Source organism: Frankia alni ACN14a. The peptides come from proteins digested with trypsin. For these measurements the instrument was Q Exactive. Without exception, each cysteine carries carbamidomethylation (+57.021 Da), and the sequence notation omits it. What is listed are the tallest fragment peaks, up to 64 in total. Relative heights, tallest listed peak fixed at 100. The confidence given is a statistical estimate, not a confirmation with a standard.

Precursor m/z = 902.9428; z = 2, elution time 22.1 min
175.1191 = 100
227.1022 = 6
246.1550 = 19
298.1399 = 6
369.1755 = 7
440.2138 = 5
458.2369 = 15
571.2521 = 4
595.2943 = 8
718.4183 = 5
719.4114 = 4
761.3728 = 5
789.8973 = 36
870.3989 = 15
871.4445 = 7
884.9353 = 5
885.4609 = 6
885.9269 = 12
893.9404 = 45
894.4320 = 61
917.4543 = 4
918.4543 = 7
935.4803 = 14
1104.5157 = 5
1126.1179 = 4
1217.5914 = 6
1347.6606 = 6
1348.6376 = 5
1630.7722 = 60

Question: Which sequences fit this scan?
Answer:
  PEAAAMLGEPSRHPADR [near certain, 99%]

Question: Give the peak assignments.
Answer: y(1) at 175.1191; b(2) at 227.1022; b(3) at 298.1399; b(4) at 369.1755; b(5) at 440.2138; y(4) at 458.2369; b(6) at 571.2521; y(5) at 595.2943; y(15)++ at 789.8973; b(9) at 870.3989; prec-H2O++ at 893.9404; prec-NH3++ at 894.4320; y(8)-H2O at 917.4543; y(8)-NH3 at 918.4543; y(8) at 935.4803; y(10)-NH3 at 1104.5157; y(11)-NH3 at 1217.5914; b(13) at 1347.6606; y(12)-NH3 at 1348.6376; b(16) at 1630.7722